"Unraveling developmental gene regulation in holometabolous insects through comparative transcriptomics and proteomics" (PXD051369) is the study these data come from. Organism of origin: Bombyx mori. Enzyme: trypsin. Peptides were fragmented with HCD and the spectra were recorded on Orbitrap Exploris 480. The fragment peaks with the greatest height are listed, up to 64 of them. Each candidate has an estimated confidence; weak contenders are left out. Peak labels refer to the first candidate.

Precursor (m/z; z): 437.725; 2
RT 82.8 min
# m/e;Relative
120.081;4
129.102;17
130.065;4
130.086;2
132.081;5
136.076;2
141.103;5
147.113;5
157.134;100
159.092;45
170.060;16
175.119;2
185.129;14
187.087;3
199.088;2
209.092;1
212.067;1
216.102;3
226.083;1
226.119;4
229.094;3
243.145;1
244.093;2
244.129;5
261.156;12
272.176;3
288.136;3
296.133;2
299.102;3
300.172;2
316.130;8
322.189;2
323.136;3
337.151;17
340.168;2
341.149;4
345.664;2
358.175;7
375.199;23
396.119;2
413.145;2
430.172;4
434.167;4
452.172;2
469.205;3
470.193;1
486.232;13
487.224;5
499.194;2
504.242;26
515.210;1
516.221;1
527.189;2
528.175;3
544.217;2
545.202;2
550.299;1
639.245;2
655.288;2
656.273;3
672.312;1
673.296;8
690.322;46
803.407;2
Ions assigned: y1 +K at 147.113 | y2 +N at 261.156 | y3 +N at 375.199 | y4 +E at 504.242 | y5 +W at 690.322 | y5^2 at 345.664 | y6 +L at 803.407 | b2 +AL at 185.129 | y1-H2O at 129.102 | y1-NH3 at 130.086 | y2-H2O at 243.145 | y2-NH3 at 244.129 | y3-NH3 at 358.175 | y4-H2O at 486.232 | y5-H2O at 672.312 | y5-NH3 at 673.296 | y5-NH3^2 at 337.151 | a2 at 157.134 | EN-H2O internal at 226.083 | NN internal at 229.094 | EN internal at 244.093 | LW-CO internal at 272.176 | WE-CO internal at 288.136 | LW internal at 300.172 | WE internal at 316.130 | WEN internal at 430.172 | WENN internal at 544.217 | imm W at 159.092
What it could be:
1. ALWENNK (very high, 99%)
Modified residues: none | Chemical formula: C39H59N11O12 | Monoisotopic mass: 873.4345 Da | Matched intensity: 78% | Bond coverage: 6 of 6 | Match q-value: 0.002 | Specificity: one end was not made by the enzyme | Order taken from the database: none